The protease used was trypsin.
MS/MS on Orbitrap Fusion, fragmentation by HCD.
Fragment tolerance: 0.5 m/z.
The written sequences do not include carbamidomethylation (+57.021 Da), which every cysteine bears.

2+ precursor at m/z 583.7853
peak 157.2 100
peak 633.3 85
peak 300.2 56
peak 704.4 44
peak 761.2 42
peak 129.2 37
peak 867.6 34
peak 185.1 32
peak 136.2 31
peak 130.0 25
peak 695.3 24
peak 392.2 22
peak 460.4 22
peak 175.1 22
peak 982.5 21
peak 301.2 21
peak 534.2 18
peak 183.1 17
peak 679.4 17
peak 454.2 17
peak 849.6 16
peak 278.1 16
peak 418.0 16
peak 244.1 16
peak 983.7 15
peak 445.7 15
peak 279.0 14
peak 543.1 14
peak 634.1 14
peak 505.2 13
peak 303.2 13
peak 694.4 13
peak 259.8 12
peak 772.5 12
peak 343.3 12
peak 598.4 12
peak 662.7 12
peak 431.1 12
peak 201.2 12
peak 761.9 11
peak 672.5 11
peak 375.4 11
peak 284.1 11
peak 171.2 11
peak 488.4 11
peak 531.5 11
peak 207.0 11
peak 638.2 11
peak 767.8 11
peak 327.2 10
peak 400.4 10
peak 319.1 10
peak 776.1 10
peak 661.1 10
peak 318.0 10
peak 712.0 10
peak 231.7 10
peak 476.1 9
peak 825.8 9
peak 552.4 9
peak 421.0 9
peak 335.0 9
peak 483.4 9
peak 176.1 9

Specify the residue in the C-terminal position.
R, that is, arginine.

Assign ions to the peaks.
mz,ion
136.2,imm Y
157.2,a2 or y1-18
175.1,y1
185.1,b2
300.2,b3
392.2,y3
505.2,y4
633.3,y6
634.1,y6 13C
704.4,y7
867.6,y8
982.5,y9
983.7,y9 13C

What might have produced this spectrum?
AIDYAGALGCR (0.99)

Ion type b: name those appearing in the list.
b2 and b3.

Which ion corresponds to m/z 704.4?
The annotation at m/z 704.4 is y7, which stands for the last 7 residues (AGALGCR), charge 1+.

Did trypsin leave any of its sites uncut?
There are none.

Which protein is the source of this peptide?
Hydroxypyruvate isomerase (hyi, A0AAX3WCP8), residues 90 to 100; it is shared, with other genes numbering 1.